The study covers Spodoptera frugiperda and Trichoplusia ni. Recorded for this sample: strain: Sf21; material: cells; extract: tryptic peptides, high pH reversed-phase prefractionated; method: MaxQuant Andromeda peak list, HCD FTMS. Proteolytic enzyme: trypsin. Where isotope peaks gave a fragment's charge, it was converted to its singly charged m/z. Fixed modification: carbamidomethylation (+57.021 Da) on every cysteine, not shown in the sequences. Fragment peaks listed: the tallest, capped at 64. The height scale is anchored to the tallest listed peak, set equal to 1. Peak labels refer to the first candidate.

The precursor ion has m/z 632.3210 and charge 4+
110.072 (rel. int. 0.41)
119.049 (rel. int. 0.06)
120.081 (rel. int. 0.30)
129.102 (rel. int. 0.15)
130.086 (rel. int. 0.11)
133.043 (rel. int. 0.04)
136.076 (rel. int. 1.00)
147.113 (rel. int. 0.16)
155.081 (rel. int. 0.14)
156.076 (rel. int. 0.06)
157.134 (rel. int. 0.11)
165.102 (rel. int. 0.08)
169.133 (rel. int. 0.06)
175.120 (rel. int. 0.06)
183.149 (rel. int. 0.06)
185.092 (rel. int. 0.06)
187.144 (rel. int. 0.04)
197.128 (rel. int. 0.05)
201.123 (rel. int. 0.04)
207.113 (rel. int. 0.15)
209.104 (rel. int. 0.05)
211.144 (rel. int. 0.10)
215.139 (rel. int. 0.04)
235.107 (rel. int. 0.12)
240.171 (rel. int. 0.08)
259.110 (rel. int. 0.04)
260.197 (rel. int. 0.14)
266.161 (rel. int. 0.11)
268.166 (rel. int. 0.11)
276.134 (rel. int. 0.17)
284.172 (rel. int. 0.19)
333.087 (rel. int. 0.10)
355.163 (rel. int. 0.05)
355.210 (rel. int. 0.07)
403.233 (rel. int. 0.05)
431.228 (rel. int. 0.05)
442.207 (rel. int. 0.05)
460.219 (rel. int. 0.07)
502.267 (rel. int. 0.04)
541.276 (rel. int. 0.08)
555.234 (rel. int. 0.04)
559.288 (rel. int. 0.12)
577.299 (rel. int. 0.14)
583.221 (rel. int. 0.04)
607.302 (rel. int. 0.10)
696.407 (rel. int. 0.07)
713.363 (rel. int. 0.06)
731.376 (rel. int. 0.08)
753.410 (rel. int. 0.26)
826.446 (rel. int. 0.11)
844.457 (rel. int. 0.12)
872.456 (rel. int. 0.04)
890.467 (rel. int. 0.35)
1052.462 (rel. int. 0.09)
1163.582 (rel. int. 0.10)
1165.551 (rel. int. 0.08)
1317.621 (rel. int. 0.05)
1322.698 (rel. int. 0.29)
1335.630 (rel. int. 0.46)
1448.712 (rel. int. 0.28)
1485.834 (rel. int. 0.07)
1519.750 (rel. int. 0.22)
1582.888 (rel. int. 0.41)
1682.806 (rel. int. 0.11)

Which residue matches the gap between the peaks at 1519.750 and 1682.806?
Gap: 163.056 | Match: tyrosine (Y) | Residue mass: 163.063

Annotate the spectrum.
147.113 (y1 +K), 284.172 (y2 +H), 355.210 (y3 +A), 753.410 (y7), 890.467 (y8 +H), 1163.582 (y10 +CI), 1335.630 (y12 +GD), 1448.712 (y13 +I), 1519.750 (y14 +A), 1682.806 (y15 +Y), 276.134 (b2 +FQ), 577.299 (b5 +TTV), 731.376 (b7 +PG), 844.457 (b8 +I), 129.102 (y1-H2O), 130.086 (y1-NH3), 266.161 (y2-H2O), 1317.621 (y12-H2O), 259.110 (b2-NH3), 460.219 (b4-H2O), 559.288 (b5-H2O), 713.363 (b7-H2O), 826.446 (b8-H2O), 155.081 (int PG), 169.133 (int VP-CO), 197.128 (int VP), 201.123 (int TV), 207.113 (int YA-CO), 209.104 (int AH), 235.107 (int YA), 268.166 (int PGI), 333.087 (int GDC), 431.228 (int PGIY), 502.267 (int PGIYA), 110.072 (H immonium), 120.081 (F immonium), 133.043 (C(cam) immonium), 136.076 (Y immonium)

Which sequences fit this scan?
FQTTVPGIYAIGDCIHGPMLAHK (0.99)

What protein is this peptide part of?
Dihydrolipoyl dehydrogenase (LOC118261980, A0A9R0CTM4, Spodoptera frugiperda), residues 330 to 352 (other genes whose proteins hold it: 1).

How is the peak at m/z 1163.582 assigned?
m/z 1163.582 is labelled y10, which refers to the last 10 residues (CIHGPMLAHK), charge 1+.

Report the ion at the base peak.
The ion observed at m/z 136.076 is Y immonium. It represents the immonium ion of tyrosine.

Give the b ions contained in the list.
b2, b5, b7 and b8.